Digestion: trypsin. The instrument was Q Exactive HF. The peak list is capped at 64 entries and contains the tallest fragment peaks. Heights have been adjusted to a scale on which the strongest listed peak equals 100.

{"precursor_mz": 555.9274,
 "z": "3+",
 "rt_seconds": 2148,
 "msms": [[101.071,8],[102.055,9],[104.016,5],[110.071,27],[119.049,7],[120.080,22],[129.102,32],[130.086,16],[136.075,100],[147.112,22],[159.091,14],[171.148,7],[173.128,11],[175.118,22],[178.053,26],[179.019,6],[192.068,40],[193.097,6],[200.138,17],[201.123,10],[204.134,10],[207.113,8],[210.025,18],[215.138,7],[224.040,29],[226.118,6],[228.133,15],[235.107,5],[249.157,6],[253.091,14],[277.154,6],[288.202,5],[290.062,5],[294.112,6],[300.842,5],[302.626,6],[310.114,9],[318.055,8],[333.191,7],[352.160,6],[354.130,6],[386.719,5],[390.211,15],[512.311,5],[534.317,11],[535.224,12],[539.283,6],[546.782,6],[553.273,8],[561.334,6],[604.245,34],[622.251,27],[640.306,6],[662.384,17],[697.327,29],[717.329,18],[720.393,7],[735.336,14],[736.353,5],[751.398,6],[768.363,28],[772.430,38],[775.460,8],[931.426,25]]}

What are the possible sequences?
DHGPQSIYAGSYGWK
Confidence: 99%
Also possible: n/a

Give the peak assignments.
y1 +K (147.112) | y2 +W (333.191) | y3 +G (390.211) | y4 +Y (553.273) | y5 +S (640.306) | y6 +G (697.327) | y7 +A (768.363) | y8 +Y (931.426) | b2 +DH (253.091) | b3 +G (310.114) | b5 +PQ (535.224) | b6 +S (622.251) | b7 +I (735.336) | y1-H2O (129.102) | y1-NH3 (130.086) | b6-H2O (604.245) | b6-H2O++ (302.626) | b7-H2O (717.329) | int(SI-CO) (173.128) | int(SI) (201.123) | int(YA-CO) (207.113) | int(PQ) (226.118) | int(YA) (235.107) | int(IY-CO) (249.157) | int(IY) (277.154) | immonium Q (101.071) | immonium H (110.071) | immonium Y (136.075) | immonium W (159.091)

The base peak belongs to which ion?
That's immonium Y at m/z 136.075, in other words the immonium ion of tyrosine.

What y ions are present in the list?
y1, y2, y3, y4, y5, y6, y7 and y8.